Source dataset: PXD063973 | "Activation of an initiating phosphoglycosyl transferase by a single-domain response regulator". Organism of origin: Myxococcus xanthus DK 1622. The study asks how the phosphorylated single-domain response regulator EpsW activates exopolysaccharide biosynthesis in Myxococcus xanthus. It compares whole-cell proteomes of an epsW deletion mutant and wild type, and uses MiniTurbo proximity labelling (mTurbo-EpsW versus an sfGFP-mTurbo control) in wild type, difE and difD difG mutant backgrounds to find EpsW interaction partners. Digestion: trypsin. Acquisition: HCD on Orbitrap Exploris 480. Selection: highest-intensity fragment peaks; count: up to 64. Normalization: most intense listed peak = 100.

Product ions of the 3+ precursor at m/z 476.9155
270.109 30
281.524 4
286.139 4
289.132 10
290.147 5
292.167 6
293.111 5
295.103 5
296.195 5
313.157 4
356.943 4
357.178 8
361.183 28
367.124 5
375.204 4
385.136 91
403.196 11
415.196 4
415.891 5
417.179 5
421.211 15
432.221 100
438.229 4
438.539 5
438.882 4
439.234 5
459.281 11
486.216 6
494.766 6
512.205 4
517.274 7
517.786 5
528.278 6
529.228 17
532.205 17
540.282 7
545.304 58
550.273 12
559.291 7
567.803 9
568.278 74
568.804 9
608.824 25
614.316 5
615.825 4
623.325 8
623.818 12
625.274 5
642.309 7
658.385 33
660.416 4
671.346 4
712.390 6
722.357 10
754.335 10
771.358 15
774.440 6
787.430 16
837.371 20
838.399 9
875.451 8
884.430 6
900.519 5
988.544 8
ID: DAVNELEILAADR, 0.99
Modifications: none
Formula: C60H101N17O23
Calculated monoisotopic mass: 1427.7256 Da
Precursor error: -0.7 ppm
Matched intensity: 40%
Cleavages seen: 8 of 12
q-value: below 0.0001
Protein match: histidine kinase (MXAN_4640, Q1D3G7)
Observed mass: 1427.725 Da
Order not fixed by the main ion series: D1-V3, N4-E5, D12-R13
Labelled peaks:
ion	m/z
b3	286.139
y2	290.147
internal-NEL	357.178
y3	361.183
y4-NH3	415.196
y4	432.221
internal-NELE	486.216
b5-NH3	512.205
y5-NH3	528.278
b5	529.228
y5	545.304
a6	614.316
b6-NH3	625.274
b6	642.309
y6	658.385
b7-NH3	754.335
b7	771.358
y7	787.430
b8	884.430
y8	900.519